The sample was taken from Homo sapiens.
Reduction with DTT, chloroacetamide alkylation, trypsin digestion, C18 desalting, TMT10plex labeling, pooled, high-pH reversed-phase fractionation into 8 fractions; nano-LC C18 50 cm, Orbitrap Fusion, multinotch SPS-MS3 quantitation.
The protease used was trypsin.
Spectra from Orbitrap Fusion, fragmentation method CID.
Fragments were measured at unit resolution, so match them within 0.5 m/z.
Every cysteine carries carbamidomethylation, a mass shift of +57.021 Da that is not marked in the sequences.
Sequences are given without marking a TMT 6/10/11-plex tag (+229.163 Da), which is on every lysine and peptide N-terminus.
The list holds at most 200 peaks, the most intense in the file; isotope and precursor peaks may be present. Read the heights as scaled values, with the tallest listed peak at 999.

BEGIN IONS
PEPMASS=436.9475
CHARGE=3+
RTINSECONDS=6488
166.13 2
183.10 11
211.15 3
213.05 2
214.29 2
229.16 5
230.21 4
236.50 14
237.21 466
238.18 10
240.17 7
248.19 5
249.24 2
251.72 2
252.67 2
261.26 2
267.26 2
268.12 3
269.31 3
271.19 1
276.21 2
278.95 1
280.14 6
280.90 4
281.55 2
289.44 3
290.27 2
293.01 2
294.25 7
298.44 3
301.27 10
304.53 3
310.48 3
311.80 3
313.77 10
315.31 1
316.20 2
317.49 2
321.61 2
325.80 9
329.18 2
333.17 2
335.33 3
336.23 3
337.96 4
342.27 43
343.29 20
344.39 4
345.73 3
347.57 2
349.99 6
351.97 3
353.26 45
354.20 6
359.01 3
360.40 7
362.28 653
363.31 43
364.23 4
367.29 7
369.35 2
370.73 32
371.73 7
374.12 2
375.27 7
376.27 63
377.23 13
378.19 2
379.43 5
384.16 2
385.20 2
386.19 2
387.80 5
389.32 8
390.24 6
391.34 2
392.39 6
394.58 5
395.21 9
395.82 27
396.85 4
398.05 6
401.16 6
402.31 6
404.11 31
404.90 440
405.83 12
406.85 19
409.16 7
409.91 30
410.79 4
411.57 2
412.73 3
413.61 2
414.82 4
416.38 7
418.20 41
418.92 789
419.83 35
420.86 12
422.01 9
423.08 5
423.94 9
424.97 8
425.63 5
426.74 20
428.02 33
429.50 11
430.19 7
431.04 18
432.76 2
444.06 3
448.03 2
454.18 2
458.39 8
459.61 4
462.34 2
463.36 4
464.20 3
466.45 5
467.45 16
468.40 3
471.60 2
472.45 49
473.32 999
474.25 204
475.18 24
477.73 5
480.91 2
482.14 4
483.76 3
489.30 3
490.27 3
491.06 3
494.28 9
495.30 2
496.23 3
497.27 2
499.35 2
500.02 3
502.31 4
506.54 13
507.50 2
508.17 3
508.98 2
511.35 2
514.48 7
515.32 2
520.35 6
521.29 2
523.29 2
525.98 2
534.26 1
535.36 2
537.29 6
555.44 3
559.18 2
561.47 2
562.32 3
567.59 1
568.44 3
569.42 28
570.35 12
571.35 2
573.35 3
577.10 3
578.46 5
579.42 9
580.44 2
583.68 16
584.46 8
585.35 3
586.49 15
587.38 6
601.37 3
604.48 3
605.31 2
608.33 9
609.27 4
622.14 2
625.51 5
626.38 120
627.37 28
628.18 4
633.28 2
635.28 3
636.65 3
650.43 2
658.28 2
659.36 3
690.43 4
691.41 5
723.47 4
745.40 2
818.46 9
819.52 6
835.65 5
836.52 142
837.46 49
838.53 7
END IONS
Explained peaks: {"376.27": "y1", "473.32": "y2", "237.21": "y2++", "342.27": "y4++", "370.73": "y5++", "343.29": "b1", "626.38": "b4", "362.28": "b5++", "836.52": "b6", "418.92": "b6++", "353.26": "b5-H2O++", "409.91": "b6-H2O++", "377.23": "y1 isotope", "474.25": "y2 isotope", "627.37": "b4 isotope", "837.46": "b6 isotope"}
Best hit: LPEGPLPK
ID confidence: confident
PTMs: only the fixed ones | Chemical formula: C56[13C]8H107N11[15N]2O15 | Calculated mass: 1307.8219 Da | Precursor error: -0.9 ppm | Source protein: Protein AHNAK2 (AHNAK2, Q8IVF2) | Residues: 4201-4208 | Protein's organism: Homo sapiens | Neutral mass: 1307.821 Da | Order not fixed by the main ion series: P2-E3